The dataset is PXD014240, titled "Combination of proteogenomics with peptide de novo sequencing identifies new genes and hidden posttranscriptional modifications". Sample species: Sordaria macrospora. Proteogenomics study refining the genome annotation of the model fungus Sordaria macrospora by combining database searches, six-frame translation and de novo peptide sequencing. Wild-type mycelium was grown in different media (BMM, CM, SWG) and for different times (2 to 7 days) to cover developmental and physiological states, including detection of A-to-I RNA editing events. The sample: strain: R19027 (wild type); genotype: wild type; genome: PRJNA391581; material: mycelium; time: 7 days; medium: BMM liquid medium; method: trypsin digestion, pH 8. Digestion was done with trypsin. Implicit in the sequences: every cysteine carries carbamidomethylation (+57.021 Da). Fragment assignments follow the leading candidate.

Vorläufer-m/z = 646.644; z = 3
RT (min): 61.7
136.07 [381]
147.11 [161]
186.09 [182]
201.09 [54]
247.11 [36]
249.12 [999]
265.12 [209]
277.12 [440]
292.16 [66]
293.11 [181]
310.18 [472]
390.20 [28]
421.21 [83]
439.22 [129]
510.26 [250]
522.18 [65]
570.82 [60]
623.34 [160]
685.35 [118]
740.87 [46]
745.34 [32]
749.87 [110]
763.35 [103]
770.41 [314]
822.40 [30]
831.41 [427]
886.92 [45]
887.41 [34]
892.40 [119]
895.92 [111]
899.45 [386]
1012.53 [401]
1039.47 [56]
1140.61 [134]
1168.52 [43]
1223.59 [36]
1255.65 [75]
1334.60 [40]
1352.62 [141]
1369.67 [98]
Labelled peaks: 147.11 -> y1+; 310.18 -> y2+; 439.22 -> y3+; 510.26 -> y4+; 623.34 -> y5+; 770.41 -> y6+; 899.45 -> y7+; 1012.53 -> y8+; 1140.61 -> y9+; 570.82 -> y9++; 1255.65 -> y10+; 1369.67 -> y11+; 685.35 -> y11++; 749.87 -> y12++; 831.41 -> y13++; 895.92 -> y14++; 277.12 -> b2+; 1039.47 -> b8+; 1168.52 -> b9+; 292.16 -> y2-H2O+; 421.21 -> y3-H2O+; 740.87 -> y12-H2O++; 822.40 -> y13-H2O++; 886.92 -> y14-H2O++; 887.41 -> b14-H2O++; 249.12 -> a2+; 201.09 -> internal AE; 265.12 -> internal EY-CO; 293.11 -> internal EY; 390.20 -> internal LEF; 522.18 -> internal YEND
What it could be:
- FEYENDKLEFLAEYK (confident)
Calculated monoisotopic mass: 1936.9095 Da
Intensity explained: 84%
Backbone bonds with an ion: 14 of 14
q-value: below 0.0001
Source protein: Coronin (SMACR_02227, A0A8S8ZN49)
Position in protein: 298-312
Neutral mass: 1936.910 Da
Cleavage: one end was not made by the enzyme